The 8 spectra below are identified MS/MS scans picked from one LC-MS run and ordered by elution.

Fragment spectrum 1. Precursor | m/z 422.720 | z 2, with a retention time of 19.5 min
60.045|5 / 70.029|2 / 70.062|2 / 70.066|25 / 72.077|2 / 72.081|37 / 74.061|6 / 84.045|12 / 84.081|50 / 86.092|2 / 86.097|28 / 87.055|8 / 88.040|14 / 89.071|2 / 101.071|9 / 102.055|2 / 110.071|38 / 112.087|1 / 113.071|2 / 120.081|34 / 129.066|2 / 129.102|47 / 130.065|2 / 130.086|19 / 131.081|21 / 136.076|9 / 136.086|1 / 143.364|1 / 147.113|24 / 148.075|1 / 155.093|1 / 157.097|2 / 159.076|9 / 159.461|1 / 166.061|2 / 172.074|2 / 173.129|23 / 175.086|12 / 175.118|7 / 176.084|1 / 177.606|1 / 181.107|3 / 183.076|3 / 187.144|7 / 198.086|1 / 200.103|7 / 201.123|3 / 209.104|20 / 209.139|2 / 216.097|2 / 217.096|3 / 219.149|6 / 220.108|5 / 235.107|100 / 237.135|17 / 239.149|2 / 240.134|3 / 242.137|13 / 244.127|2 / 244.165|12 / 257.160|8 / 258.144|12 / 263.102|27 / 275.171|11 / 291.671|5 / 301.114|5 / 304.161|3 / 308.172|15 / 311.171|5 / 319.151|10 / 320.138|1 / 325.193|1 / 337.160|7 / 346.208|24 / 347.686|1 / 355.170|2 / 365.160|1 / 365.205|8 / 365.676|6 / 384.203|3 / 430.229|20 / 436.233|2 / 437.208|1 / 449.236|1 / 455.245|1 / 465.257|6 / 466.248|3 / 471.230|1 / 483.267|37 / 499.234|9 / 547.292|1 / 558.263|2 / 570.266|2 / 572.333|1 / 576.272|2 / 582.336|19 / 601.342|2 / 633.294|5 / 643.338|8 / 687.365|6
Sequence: DFVHAQK (near certain, 99%)
Order not shown by the fragments: none
Fragment annotation:
72.081: immonium V
84.045: immonium Q-NH3
84.081: immonium K-NH3
88.040: a1+
101.071: immonium Q
110.071: immonium H
120.081: immonium F
129.102: y1-H2O+
130.086: y1-NH3+
147.113: y1+
181.107: HA-CO internal
200.103: AQ internal
209.104: HA internal
209.139: VH-CO internal
235.107: a2+
237.135: VH internal
242.137: y4++
257.160: y2-H2O+
258.144: y2-NH3+
263.102: b2+
275.171: y2+
291.671: y5++
308.172: VHA internal
337.160: HAQ internal
346.208: y3+
365.205: y6++
384.203: FVH internal
436.233: VHAQ internal
465.257: y4-H2O+
483.267: y4+
499.234: b4+
570.266: b5+
582.336: y5+

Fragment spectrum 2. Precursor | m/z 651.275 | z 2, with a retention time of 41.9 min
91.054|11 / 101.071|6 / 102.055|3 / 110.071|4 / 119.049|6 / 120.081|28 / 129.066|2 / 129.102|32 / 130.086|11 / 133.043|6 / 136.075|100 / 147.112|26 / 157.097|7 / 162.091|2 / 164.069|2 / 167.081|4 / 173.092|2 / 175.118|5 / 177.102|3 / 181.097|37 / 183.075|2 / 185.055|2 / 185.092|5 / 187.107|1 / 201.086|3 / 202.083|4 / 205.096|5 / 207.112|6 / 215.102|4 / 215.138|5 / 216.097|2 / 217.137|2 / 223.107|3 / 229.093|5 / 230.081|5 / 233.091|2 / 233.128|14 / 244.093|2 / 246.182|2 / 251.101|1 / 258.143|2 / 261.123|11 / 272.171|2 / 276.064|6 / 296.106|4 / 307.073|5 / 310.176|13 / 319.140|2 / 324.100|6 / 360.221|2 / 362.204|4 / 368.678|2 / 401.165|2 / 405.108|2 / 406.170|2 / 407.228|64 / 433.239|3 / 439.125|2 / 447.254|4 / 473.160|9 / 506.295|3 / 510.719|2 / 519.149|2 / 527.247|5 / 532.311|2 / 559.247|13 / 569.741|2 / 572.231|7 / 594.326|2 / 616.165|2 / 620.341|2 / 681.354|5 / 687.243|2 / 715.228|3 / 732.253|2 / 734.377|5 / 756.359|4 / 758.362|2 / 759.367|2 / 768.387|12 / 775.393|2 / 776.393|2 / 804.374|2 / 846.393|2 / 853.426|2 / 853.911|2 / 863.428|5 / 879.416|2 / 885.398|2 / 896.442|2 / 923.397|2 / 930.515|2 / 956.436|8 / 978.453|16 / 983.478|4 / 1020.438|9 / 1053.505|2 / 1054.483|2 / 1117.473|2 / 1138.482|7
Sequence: YC(cam)DENNVPYK (near certain, 99%)
Order not shown by the fragments: none
Fragment annotation:
102.055: immonium E
129.102: y1-H2O+
130.086: y1-NH3+
133.043: immonium C(cam)
136.075: immonium Y
147.112: y1+
216.097: EN-CO internal
229.093: NN internal
233.128: PY-CO internal
244.093: EN internal
261.123: PY internal
276.064: C(cam)D internal
296.106: a2+
310.176: y2+
324.100: b2+
405.108: C(cam)DE internal
407.228: y3+
439.125: b3+
473.160: DENN internal
506.295: y4+
519.149: C(cam)DEN internal
569.741: y9++
620.341: y5+
734.377: y6+
846.393: y7-NH3+
863.428: y7+
978.453: y8+
1138.482: y9+
Looks chimeric with: VDYM(ox)QDVASQK (2+, m/z 650.30): b2+ 215.102, y3+ 362.204, y4+ 433.239, y5+ 532.311, y7+ 775.393

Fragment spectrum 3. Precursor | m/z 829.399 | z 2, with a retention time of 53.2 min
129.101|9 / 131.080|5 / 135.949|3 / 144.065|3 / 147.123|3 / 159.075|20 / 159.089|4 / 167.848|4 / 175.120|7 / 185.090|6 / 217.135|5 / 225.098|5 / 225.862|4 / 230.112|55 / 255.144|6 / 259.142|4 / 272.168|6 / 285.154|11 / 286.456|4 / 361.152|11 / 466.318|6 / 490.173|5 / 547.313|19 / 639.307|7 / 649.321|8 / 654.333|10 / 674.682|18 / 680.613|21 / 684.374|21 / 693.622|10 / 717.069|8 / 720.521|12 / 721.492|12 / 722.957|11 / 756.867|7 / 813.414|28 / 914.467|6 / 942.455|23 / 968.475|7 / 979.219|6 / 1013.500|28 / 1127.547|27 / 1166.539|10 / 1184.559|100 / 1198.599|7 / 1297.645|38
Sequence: SAAMLGNAEEHTALSR (near certain, 99%)
Order not shown by the fragments: S1-A2, T12-S15
Fragment annotation:
131.080: a2+
159.075: b2+
175.120: y1+
230.112: b3+
285.154: LGN internal
361.152: b4+
547.313: y5+
649.321: y12++
684.374: y6+
813.414: y7+
942.455: y8+
1013.500: y9+
1127.547: y10+
1166.539: y11-H2O+
1184.559: y11+
1297.645: y12+

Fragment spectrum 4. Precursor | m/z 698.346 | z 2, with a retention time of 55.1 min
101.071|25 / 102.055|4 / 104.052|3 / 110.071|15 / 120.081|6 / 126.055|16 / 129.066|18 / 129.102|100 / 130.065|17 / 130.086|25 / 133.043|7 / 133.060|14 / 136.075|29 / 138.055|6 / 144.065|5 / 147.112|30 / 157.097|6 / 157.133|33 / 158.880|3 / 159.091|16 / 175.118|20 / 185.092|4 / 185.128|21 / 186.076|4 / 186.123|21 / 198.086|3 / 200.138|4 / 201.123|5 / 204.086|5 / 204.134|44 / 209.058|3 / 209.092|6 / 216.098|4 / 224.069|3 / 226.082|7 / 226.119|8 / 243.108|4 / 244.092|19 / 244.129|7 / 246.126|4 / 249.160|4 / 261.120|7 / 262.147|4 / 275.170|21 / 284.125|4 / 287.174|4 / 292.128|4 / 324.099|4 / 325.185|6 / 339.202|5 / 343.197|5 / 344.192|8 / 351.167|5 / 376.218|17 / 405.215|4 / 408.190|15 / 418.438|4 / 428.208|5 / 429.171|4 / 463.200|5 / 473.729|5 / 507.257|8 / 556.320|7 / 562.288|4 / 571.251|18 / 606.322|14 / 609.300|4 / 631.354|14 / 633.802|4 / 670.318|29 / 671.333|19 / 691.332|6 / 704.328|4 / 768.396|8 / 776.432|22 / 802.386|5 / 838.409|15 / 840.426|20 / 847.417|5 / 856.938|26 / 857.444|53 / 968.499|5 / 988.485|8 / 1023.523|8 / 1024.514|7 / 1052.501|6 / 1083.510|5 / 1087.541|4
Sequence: ALENQGIVYGM(ox)GK (very likely, 90%)
Order not shown by the fragments: A1-L2, E3-N4, G6-I7
Fragment annotation:
101.071: immonium Q
102.055: immonium E
104.052: immonium M
129.102: y1-H2O+
130.086: y1-NH3+
136.075: immonium Y
147.112: y1+
157.133: a2+
185.128: b2+
186.123: y2-H2O+
204.134: y2+
344.192: y4-CH4SO+
351.167: y3+
408.190: y4+
428.208: b4+
507.257: y5-CH4SO+
571.251: y5+
606.322: y6-CH4SO+
670.318: y6+
776.432: y8-CH4SO+
840.426: y8+
Looks chimeric with: GADQGKFEWTAGK (2+, m/z 697.84): b2+ 129.066, b3+ 244.092, y3+ 275.170, y4+ 376.218, b5+ 429.171, y7+ 838.409, y9+ 1023.523

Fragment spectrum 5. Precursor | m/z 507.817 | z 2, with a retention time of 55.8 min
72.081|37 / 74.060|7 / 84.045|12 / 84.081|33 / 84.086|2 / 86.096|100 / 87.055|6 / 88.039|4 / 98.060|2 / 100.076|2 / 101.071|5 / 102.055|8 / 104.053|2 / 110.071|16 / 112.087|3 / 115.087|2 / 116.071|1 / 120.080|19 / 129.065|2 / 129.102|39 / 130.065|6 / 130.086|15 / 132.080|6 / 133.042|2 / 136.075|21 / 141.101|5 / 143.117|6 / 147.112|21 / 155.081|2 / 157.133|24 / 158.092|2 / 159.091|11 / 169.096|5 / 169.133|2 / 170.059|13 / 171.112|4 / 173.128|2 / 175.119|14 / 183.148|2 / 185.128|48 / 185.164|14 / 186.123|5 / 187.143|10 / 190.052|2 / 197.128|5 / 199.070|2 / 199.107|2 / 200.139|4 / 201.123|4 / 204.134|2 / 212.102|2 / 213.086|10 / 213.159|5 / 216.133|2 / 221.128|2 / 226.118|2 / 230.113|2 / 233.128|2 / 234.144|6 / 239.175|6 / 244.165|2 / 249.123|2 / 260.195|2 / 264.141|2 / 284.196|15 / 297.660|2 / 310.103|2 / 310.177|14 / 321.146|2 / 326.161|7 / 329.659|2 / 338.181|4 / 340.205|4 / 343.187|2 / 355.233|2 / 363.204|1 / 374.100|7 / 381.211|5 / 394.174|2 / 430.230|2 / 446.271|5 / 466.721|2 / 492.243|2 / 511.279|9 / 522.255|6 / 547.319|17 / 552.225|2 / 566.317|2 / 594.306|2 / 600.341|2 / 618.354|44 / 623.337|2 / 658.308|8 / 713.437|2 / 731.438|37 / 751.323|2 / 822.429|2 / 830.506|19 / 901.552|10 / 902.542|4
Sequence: IAVIATTVAR (near certain, 99%)
Order not shown by the fragments: T7-A9
Fragment annotation:
72.081: immonium V
74.060: immonium T
86.096: immonium L/I
112.087: immonium R-NH3
143.117: AV-CO internal
157.133: a2+
158.092: y1-NH3+
171.112: AV internal
173.128: TV-CO internal
175.119: y1+
185.128: b2+
185.164: VI-CO internal
201.123: TV internal
213.159: VI internal
284.196: b3+
355.233: AVIA internal
446.271: y4+
547.319: y5+
600.341: y6-H2O+
618.354: y6+
731.438: y7+
830.506: y8+
901.552: y9+

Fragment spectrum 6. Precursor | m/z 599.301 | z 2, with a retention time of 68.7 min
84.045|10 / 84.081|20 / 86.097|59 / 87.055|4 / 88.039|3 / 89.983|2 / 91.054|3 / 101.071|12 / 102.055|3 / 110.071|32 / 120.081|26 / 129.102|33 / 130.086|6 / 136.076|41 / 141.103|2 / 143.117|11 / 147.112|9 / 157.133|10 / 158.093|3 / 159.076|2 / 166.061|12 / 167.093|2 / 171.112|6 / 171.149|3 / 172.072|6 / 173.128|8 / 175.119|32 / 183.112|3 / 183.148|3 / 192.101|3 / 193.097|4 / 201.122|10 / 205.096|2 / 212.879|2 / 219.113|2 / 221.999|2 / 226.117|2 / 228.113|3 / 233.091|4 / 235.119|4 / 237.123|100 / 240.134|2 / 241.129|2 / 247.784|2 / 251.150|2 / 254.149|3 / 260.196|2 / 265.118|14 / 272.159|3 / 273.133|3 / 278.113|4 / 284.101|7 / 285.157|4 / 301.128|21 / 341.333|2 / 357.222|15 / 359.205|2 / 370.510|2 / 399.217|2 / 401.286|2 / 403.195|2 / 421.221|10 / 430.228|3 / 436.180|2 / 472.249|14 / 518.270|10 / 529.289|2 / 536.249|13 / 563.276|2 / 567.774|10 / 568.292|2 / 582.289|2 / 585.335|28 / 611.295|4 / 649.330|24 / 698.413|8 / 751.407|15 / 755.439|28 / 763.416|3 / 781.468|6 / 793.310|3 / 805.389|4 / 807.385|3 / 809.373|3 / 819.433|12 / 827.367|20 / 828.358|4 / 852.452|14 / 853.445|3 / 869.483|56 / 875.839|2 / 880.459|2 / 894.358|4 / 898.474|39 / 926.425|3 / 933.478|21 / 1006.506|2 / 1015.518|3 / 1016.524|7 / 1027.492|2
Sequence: TYNGLIDVM(ox)R (near certain, 99%)
Order not shown by the fragments: T1-Y2, V8-M9
Fragment annotation:
86.097: immonium L/I
87.055: immonium N
88.039: immonium D
136.076: immonium Y
158.093: y1-NH3+
175.119: y1+
237.123: a2+
265.118: b2+
357.222: y3-CH4SO+
421.221: y3+
436.180: b4+
472.249: y4-CH4SO+
536.249: y4+
585.335: y5-CH4SO+
649.330: y5+
698.413: y6-CH4SO+
755.439: y7-CH4SO+
819.433: y7+
869.483: y8-CH4SO+
933.478: y8+

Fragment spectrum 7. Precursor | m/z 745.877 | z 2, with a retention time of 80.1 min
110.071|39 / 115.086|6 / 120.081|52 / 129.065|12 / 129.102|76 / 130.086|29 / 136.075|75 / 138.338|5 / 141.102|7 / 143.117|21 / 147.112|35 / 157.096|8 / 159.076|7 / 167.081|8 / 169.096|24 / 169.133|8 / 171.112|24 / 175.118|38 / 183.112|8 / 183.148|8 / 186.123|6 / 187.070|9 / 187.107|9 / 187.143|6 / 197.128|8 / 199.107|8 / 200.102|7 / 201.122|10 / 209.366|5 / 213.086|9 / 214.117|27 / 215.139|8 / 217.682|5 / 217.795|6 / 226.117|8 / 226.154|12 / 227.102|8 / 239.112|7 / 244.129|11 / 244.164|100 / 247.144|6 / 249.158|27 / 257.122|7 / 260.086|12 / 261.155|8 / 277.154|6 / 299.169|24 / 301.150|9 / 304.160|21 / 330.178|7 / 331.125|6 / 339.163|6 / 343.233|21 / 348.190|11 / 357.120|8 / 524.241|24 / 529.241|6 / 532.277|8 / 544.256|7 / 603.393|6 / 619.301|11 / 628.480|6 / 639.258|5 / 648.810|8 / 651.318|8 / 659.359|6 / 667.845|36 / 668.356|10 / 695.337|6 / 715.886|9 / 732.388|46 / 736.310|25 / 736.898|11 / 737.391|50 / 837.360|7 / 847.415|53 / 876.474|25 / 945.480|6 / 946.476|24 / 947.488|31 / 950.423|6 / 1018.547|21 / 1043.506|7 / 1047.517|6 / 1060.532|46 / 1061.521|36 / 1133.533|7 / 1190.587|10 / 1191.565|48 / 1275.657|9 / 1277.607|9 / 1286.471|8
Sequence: GGVSGDAAGESLFVPK (very likely, 95%)
Order not shown by the fragments: G1-V3, G5-D6, G9-S11, L12-F13
Fragment annotation:
120.081: immonium F
129.102: y1-H2O+
130.086: y1-NH3+
147.112: y1+
186.123: a3+
200.102: AAG internal
214.117: b3+
226.117: GVS-H2O internal
226.154: y2-H2O+
244.129: GVS internal
244.164: y2+
260.086: SGD internal
301.150: b4+
330.178: SLF-H2O internal
331.125: SGDA internal
343.233: y3+
348.190: SLF internal
603.393: y5+
876.474: y8+
1018.547: y10+
1190.587: y12+
Looks chimeric with: VAQMNVDLSVEER (2+, m/z 745.37): b2+ 171.112, y1+ 175.118, b3+ 299.169, y2+ 304.160, b5+ 544.256, y5+ 619.301, y6+ 732.388, y7+ 847.415, y8+ 946.476, y10+ 1191.565

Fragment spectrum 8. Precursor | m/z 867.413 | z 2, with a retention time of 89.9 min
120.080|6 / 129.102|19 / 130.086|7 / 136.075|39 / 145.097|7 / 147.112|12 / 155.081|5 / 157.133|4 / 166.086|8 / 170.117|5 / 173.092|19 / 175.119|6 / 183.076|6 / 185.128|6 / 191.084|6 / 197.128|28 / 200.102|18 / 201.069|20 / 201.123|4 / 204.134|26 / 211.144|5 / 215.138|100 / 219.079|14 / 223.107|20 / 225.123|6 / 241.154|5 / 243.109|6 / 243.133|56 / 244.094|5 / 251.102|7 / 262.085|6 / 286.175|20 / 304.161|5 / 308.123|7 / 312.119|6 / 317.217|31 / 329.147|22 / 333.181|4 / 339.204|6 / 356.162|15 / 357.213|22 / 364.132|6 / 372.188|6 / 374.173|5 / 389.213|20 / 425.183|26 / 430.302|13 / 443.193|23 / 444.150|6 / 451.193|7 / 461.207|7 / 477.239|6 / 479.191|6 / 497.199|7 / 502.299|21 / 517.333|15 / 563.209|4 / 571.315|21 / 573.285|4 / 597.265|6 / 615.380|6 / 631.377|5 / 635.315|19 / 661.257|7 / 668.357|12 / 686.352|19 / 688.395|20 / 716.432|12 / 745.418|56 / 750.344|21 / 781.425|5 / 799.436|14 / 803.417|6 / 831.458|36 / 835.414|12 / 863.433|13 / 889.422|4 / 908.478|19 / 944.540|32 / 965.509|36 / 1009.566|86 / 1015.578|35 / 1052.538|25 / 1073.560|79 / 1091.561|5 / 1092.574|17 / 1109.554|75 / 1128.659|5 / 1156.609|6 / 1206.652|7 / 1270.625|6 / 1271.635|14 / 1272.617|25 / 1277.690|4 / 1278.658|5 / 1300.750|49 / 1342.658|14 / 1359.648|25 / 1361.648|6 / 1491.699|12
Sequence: AQEANM(ox)PLLDAIM(ox)ER (very likely, 90%)
Order not shown by the fragments: A1-Q2, A4-M6, P7-L8, A11-I12
Fragment annotation:
175.119: y1+
183.076: b2-NH3+
200.102: b2+
304.161: y2+
312.119: b3-NH3+
329.147: b3+
451.193: y3+
497.199: b5-NH3+
571.315: y5-CH4SO+
597.265: b6-CH4SO+
635.315: y5+
661.257: b6+
750.344: y6+
835.414: parent-CH4SO++
863.433: y7+
1009.566: y9-CH4SO+
1073.560: y9+
Looks chimeric with: EIMSYGSGYGGNSLLGK (2+, m/z 866.91): y1+ 147.112, y2+ 204.134, b2+ 243.133, y3+ 317.217, b3+ 374.173, y4+ 430.302, b4+ 461.207, y5+ 517.333, y6+ 631.377, y7+ 688.395, y8+ 745.418, y9+ 908.478, y10+ 965.509, y11+ 1052.538, y12+ 1109.554, y13+ 1272.617, y14+ 1359.648

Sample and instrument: Taxon: Mytilus edulis. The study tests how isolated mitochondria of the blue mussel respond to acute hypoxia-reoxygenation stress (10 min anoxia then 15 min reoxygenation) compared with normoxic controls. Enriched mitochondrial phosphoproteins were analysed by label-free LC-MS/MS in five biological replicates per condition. Experimental condition: material: digestive gland mitochondria; extract: phosphoprotein enrichment; treatment: normoxic control. Peptides were produced with trypsin as the protease. Mass spectrometer used: Q Exactive.